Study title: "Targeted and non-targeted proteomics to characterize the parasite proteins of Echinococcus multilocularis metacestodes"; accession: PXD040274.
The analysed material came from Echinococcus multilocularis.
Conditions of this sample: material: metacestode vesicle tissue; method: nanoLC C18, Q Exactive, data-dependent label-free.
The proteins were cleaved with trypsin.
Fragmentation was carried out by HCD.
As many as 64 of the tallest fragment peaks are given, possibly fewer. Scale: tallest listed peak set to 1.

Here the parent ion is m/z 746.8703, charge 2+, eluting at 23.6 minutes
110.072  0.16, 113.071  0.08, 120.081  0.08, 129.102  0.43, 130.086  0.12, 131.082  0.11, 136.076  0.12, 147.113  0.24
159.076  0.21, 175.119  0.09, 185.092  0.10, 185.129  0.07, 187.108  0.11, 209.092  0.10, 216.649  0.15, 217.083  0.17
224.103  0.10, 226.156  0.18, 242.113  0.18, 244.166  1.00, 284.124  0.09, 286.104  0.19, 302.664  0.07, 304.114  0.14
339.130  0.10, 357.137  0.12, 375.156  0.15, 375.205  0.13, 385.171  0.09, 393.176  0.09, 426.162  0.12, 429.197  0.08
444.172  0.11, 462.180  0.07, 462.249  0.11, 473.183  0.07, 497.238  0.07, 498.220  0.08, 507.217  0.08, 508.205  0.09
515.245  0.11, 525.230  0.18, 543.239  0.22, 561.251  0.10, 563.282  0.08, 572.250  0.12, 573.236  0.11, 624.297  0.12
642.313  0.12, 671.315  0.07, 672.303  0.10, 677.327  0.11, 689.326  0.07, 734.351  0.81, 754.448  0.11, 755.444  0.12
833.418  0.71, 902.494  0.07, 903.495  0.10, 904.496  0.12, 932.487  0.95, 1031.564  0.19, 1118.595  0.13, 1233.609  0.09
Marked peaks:
147.113 → y1
244.166 → y2
375.205 → y3
563.282 → y5
677.327 → y6
734.351 → y7
833.418 → y8
932.487 → y9
1031.564 → y10
1118.595 → y11
1233.609 → y12
159.076 → b2
375.156 → b4
462.180 → b5
561.251 → b6
129.102 → y1-H2O
130.086 → y1-NH3
226.156 → y2-H2O
242.113 → b3-H2O
357.137 → b4-H2O
444.172 → b5-H2O
543.239 → b6-H2O
642.313 → b7-H2O
131.082 → a2
187.108 → SV internal
217.083 → TD internal
286.104 → TDS-H2O internal
304.114 → TDS internal
Top candidate: GTTDSVVVGNTSMPK (prob. 99%)
PTMs: none; Chemical formula: C61H105N17O24S; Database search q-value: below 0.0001; Species: Echinococcus multilocularis